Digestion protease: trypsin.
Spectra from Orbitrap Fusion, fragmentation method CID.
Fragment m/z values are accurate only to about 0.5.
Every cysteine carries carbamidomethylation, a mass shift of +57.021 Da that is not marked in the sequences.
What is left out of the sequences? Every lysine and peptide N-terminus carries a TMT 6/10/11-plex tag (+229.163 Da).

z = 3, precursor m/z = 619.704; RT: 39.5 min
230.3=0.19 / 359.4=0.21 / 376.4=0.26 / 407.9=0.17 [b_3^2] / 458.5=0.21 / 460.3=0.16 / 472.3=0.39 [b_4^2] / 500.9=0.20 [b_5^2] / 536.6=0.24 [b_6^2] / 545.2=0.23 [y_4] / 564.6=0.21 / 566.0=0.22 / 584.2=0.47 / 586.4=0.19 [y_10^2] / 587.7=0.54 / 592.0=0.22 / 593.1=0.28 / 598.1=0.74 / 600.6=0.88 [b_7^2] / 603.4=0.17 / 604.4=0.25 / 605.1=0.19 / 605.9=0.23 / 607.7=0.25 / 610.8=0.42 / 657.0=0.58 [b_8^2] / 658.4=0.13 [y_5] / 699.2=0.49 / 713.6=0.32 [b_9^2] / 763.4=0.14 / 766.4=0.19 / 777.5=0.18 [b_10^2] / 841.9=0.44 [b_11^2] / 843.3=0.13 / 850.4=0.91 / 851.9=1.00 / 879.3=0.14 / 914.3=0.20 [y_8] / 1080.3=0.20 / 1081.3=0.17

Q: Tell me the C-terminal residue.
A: That is arginine (R).

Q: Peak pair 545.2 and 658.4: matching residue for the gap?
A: Observed difference: 113.2. Matching residue: leucine or isoleucine (L/I). Residue mass: 113.1.

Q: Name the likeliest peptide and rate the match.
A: {"KVQEGAQILQER": "high, 99%"}

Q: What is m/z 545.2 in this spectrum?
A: mz=545.2; ion=y_4; description=the last 4 residues (LQER), charge 1+